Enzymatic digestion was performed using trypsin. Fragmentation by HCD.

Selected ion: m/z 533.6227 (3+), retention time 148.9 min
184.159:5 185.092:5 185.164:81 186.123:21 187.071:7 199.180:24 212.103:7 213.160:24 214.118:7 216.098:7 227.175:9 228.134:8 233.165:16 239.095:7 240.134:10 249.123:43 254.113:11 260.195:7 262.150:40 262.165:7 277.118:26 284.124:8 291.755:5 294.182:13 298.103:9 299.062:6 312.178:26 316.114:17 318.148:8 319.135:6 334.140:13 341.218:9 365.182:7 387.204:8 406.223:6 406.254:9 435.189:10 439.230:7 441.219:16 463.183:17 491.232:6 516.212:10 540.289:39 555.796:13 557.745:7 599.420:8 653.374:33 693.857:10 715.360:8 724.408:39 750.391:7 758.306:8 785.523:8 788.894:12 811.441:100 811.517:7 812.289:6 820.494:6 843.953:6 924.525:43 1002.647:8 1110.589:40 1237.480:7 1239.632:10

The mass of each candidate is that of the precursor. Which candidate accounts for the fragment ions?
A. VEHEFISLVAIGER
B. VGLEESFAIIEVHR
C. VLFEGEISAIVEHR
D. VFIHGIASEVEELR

Answer: C
b and y ions matched to peaks: 1 for A, 4 for B, 14 for C and 2 for D.

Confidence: firm
Fragment matches: 185.164: a2 | 187.071: int EG | 213.160: b2 | 249.123: int FE-CO | 277.118: int FE | 298.103: int EGE-H2O | 312.178: y2 | 316.114: int EGE | 334.140: int FEG | 406.223: y7(2+) | 441.219: y3 | 463.183: int FEGE | 540.289: y4 | 555.796: y10(2+) | 653.374: y5 | 693.857: y12(2+) | 724.408: y6 | 750.391: y13(2+) | 811.441: y7 | 924.525: y8 | 1110.589: y10 | 1239.632: y11